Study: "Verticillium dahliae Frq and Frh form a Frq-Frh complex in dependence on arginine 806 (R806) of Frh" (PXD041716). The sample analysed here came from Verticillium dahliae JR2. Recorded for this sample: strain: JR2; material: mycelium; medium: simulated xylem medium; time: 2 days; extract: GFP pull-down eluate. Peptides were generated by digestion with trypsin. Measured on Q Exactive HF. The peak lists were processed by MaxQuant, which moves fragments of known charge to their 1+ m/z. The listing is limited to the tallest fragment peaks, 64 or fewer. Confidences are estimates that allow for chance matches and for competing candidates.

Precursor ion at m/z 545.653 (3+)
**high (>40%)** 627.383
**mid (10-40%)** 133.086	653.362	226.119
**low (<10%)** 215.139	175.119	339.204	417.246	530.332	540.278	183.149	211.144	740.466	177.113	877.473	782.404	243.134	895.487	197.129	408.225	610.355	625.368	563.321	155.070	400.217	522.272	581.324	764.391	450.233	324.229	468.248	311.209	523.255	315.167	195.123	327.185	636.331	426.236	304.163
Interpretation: ELPQISNLLPLLER - almost certain, 99%
Mods: none
Molecular formula: C74H127N19O22
Calculated mass: 1633.9403 Da
Share of listed intensity explained: 86%
Bonds covered: 10 of 13
Order not shown by the fragments: E1-L2, P3-Q4, S6-N7
What each peak is: 627.383 = y(5)+, 653.362 = int. PQISNL, 226.119 = int. PQ, 215.139 = a(2)+, 175.119 = y(1)+, 339.204 = int. LPQ, 417.246 = y(3)+, 530.332 = y(4)+, 540.278 = int. PQISN, 183.149 = int. LP-CO, 211.144 = int. LP, 740.466 = y(6)+, 877.473 = b(8)-H2O+, 782.404 = b(7)+, 243.134 = b(2)+, 895.487 = b(8)+, 610.355 = y(5)-NH3+, 563.321 = b(5)-H2O+, 400.217 = y(3)-NH3+, 581.324 = b(5)+, 764.391 = b(7)-H2O+, 450.233 = b(4)-H2O+, 324.229 = int. LLP, 468.248 = b(4)+, 315.167 = int. ISN, 426.236 = int. PQIS, 304.163 = y(2)+